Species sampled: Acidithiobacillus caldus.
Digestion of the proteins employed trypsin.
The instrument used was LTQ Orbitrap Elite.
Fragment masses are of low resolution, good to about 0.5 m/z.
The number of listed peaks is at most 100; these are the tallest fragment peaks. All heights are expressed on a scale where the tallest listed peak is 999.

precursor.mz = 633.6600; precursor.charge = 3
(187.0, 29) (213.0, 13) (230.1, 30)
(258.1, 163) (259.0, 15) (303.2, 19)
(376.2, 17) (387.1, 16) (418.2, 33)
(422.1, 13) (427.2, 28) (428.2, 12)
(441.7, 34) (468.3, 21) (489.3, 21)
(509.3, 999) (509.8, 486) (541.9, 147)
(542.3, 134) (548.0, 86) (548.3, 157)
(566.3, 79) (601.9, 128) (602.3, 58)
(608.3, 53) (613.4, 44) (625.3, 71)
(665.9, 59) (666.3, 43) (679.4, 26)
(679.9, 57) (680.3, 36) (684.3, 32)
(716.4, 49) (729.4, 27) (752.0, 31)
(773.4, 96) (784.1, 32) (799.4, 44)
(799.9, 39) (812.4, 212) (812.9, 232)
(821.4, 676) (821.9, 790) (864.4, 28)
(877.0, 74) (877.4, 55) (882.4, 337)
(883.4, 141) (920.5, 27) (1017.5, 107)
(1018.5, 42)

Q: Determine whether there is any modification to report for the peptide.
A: Modifications to report: none.

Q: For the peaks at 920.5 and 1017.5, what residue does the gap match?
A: Here the gap is 97.0, a match for proline (P) with its residue mass of 97.1.

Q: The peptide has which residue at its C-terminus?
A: Lysine (K).

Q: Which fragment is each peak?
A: 303.2: y3; 418.2: y4; 773.4: y8; 920.5: y9; 1017.5: y10; 509.3: y10²⁺; 608.3: y12²⁺; 665.9: y13²⁺; 821.9: y16²⁺; 258.1: b2; 468.3: b4; 684.3: b6; 882.4: b8; 877.0: b17²⁺; 812.4: y16-H2O²⁺; 864.4: b8-H2O; 230.1: a2; 883.4: b8 13C; 1018.5: y10 13C

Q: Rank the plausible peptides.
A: AWPLTDPTPFGAQVDGVK
Probability: 99%